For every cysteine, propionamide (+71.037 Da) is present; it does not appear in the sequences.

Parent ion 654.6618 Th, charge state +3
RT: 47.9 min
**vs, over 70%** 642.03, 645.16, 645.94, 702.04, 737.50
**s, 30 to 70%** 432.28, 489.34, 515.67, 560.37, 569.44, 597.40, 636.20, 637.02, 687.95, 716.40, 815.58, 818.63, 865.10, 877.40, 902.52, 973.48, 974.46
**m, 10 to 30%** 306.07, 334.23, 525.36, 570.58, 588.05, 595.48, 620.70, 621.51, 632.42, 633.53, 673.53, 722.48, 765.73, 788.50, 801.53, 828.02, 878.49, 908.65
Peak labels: b13++ 737.50; b12++ 702.04; b11++ 645.16; y5 489.34; y6 560.37; y4 432.28; b15++ 815.58; b16++ 865.10; y8 788.50; b10++ 588.05; b7 801.53; b14++ 765.73; y7 673.53; b17++ 908.65
Interpretation: AMLKEEVDEEDIAGVVSK
How sure: high
Formula: C83H140N20O32S
Theoretical neutral mass: 1960.9663 Da
Measured neutral mass: 1960.964 Da

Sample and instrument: Sample conditions: run type: fraction series; organism: Methanosaeta and Candidatus Velamenicoccus archaeovorus (enrichment culture); material: cells; medium: methanogenic medium with limonene as carbon source; extract: 10 000 S pellet (10kS cells); fraction: gel slice 02. Proteins were cut into peptides with trypsin. Measured on LTQ Orbitrap Velos (CID). Fragment m/z values are accurate only to about 0.5.